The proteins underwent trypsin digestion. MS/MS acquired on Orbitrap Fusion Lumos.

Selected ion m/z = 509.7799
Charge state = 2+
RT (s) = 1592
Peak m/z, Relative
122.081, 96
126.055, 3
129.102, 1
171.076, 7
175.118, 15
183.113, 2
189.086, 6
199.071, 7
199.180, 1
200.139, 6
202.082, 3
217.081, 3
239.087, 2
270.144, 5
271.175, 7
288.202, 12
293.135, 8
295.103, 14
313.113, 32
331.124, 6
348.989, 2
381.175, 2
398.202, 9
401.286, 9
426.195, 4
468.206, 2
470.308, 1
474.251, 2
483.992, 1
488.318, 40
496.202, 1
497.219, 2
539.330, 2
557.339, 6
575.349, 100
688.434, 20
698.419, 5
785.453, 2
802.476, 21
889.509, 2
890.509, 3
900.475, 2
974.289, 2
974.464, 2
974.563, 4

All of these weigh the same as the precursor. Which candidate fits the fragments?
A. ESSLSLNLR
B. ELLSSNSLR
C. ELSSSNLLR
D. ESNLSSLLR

ESNLSSLLR, labeled D. Matching the b and y ions to the spectrum gives 5 for A, 3 for B, 4 for C and 10 for D.

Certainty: confident, 99%
Fragment annotation: 175.118: y(1), 189.086: a(2), 199.071: b(2)-H2O, 202.082: SN internal, 217.081: b(2), 271.175: y(2)-NH3, 288.202: y(2), 313.113: b(3)-H2O, 331.124: b(3), 401.286: y(3), 426.195: b(4)-H2O, 470.308: y(4)-H2O, 488.318: y(4), 557.339: y(5)-H2O, 575.349: y(5), 688.434: y(6), 785.453: y(7)-NH3, 802.476: y(7), 889.509: y(8), 890.509: y(8) iso1